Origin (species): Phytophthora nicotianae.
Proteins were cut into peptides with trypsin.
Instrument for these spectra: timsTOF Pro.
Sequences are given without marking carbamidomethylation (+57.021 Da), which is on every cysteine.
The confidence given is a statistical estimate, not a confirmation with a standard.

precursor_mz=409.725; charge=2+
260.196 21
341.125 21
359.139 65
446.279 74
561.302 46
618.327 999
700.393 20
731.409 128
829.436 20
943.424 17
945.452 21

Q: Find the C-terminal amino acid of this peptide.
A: Lysine, i.e. K.

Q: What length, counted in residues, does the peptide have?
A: A total of 7 residues.

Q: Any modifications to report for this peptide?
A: The answer is no.

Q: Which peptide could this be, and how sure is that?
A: SLGDWLK (very high, 99%)

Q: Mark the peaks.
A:
y2 260.20
y3 446.28
y4 561.30
y5 618.33
y6 731.41